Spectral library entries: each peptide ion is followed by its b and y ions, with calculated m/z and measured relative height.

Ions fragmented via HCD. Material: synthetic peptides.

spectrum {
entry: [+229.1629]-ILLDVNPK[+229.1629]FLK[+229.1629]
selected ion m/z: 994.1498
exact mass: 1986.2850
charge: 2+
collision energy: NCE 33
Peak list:
343.254	65% (b1)
376.276	42% (y1)
456.338	61% (b2)
489.360	16% (y2)
545.873	30% (y5 2+)
569.422	41% (b3)
602.895	14% (y6 2+)
636.428	16% (y3)
652.429	60% (y7 2+)
676.439	16% (b8 2+)
684.449	100% (b4)
709.942	7% (y8 2+)
749.974	20% (b9 2+)
766.484	7% (y9 2+)
783.518	41% (b5)
806.516	28% (b10 2+)
823.026	23% (y10 2+)
897.561	58% (b6)
1090.739	71% (y5)
1204.782	40% (y6)
1303.850	45% (y7)
1351.871	5% (b8)
1418.877	25% (y8)
1498.940	6% (b9)
1531.961	18% (y9)
1612.024	6% (b10)
1645.045	19% (y10)
}

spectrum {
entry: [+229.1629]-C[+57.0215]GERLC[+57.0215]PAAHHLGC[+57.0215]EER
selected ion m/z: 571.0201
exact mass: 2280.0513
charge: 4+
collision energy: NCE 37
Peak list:
175.119	46% (y1)
304.162	30% (y2)
366.687	7% (b4 2+)
390.201	6% (b1)
423.229	3% (b5 2+)
433.204	4% (y3)
447.222	5% (b2)
450.703	16% (y7 2+)
503.244	19% (b6 2+)
506.913	3% (b11 3+)
519.233	3% (y8 2+)
551.770	11% (b7 2+)
563.615	1% (b13 3+)
587.289	66% (b8 2+)
593.235	6% (y4)
622.807	70% (b9 2+)
638.796	2% (y11 2+)
650.256	100% (y5)
691.337	55% (b10 2+)
732.366	3% (b4)
763.340	90% (y6)
845.450	1% (b5)
900.399	20% (y7)
989.456	5% (b15 2+)
1005.481	2% (b6)
1037.458	3% (y8)
1108.495	2% (y9)
1173.571	8% (b8)
1244.608	37% (b9)
1381.667	1% (b10)
}

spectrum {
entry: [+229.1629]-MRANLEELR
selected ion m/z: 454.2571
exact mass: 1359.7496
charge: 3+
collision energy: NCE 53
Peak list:
175.119	100% (y1)
259.160	14% (b2 2+)
288.203	57% (y2)
294.678	2% (b3 2+)
351.700	25% (b4 2+)
361.211	32% (b1)
408.242	3% (b5 2+)
417.246	11% (y3)
472.763	3% (b6 2+)
546.288	9% (y4)
588.349	3% (b3)
659.372	4% (y5)
702.392	4% (b4)
773.415	2% (y6)
844.452	3% (y7)
}

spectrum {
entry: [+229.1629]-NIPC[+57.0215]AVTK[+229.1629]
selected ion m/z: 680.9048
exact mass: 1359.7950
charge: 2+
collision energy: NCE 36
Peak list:
344.213	71% (b1)
376.276	16% (y1)
452.760	5% (y6 2+)
457.297	56% (b2)
477.323	17% (y2)
576.392	7% (y3)
647.429	9% (y4)
714.381	4% (b4)
785.418	7% (b5)
807.460	8% (y5)
884.486	7% (b6)
904.512	100% (y6)
985.534	2% (b7)
1017.596	10% (y7)
}

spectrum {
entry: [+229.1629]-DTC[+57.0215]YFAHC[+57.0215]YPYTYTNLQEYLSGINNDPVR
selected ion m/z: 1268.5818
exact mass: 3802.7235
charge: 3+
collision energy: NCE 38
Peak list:
175.119	16% (y1)
345.197	9% (b1)
371.240	100% (y3)
562.755	27% (b7 2+)
600.310	3% (y5)
606.275	12% (b3)
642.771	46% (b8 2+)
714.353	9% (y6)
724.302	27% (b9 2+)
769.339	28% (b4)
772.829	3% (b10 2+)
854.360	7% (b11 2+)
884.458	14% (y8)
916.407	37% (b5)
971.490	18% (y9)
987.444	64% (b6)
1036.940	3% (b14 2+)
1084.575	12% (y10)
1093.961	4% (b15 2+)
1124.503	18% (b7)
1247.638	11% (y11)
1284.534	9% (b8)
1376.680	8% (y12)
1447.597	7% (b9)
1504.739	7% (y13)
1617.823	3% (y14)
}

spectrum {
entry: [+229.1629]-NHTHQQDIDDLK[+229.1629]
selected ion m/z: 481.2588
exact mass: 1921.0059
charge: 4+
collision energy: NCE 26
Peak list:
245.184	5% (y2 2+)
360.193	2% (b4 2+)
364.179	28% (b7 3+)
376.276	100% (y1)
401.874	1% (b8 3+)
424.222	5% (b5 2+)
440.216	14% (b9 3+)
478.558	12% (b10 3+)
481.272	44% (b2)
488.252	8% (b6 2+)
489.360	17% (y2)
545.765	67% (b7 2+)
582.320	2% (b3)
602.307	12% (b8 2+)
604.387	16% (y3)
659.820	18% (b9 2+)
717.334	84% (b10 2+)
719.414	14% (y4)
847.437	2% (b5)
}

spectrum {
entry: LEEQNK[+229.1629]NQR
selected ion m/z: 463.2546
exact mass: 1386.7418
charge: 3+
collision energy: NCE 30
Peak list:
175.119	8% (y1)
243.134	16% (b2)
303.178	2% (y2)
372.177	2% (b3)
387.743	4% (y4 2+)
417.220	5% (y3)
444.764	15% (y5 2+)
508.794	23% (y6 2+)
573.315	100% (y7 2+)
637.836	72% (y8 2+)
}